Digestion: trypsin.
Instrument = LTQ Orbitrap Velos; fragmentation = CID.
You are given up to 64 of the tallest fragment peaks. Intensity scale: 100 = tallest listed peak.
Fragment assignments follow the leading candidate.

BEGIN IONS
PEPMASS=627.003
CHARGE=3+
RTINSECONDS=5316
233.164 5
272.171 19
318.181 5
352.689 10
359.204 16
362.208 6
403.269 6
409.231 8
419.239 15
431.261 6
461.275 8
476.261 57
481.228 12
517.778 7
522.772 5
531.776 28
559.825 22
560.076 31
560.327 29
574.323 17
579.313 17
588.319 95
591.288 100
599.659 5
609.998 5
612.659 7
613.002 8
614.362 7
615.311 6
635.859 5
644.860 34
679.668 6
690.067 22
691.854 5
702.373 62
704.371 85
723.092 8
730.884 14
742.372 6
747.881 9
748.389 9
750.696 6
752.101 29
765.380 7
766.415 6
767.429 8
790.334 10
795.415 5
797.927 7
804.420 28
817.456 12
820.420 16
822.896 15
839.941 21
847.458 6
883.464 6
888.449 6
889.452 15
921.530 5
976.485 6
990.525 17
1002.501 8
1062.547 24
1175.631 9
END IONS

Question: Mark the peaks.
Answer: y2 272.17, int GFI 318.18, y6^2 352.69, y7^2 409.23, y3 419.24, y4 476.26, b10-H2O^2 522.77, b10^2 531.78, b11-H2O^2 579.31, b11^2 588.32, y5 591.29, b12-H2O^2 635.86, b12^2 644.86, b13^2 702.37, y6 704.37, b14^2 730.88, y13^2 747.88, y13^2 13C 748.39, b15-H2O^2 795.42, b15^2 804.42, y7 817.46, y15^2 839.94, y16^2 883.46, b10 1062.55, b11 1175.63

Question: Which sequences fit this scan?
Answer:
* ISALDKETGFILDGFPR [99%]